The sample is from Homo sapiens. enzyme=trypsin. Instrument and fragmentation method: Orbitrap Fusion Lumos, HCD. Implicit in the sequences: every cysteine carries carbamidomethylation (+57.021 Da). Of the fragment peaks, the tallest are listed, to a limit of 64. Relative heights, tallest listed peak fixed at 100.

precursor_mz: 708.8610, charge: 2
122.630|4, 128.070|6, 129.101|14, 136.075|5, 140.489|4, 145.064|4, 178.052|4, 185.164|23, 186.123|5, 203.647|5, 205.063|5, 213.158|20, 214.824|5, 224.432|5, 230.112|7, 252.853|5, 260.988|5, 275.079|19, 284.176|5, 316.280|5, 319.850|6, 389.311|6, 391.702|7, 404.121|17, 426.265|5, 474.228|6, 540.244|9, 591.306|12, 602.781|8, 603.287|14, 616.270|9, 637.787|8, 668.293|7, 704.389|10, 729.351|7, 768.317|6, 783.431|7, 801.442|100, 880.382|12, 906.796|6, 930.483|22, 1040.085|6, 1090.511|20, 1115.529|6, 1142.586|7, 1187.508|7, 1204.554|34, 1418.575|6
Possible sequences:
* LVNCEPIGTQASK	almost certain
Elemental formula: C59H101N17O21S; Backbone bonds with an ion: 6 of 12; Protein match: Dystonin (DST, Q03001); Protein positions: 5524-5536; Protein's organism: Homo sapiens; Observed mass: 1415.707 Da
Peak labels: 129.101 = y1-H2O, 185.164 = a2, 213.158 = b2, 230.112 = int(TQ), 275.079 = int(NC), 404.121 = int(NCE), 591.306 = y6, 602.781 = y11²⁺, 616.270 = b5, 704.389 = y7, 783.431 = y8-H2O, 801.442 = y8, 930.483 = y9, 1090.511 = y10, 1204.554 = y11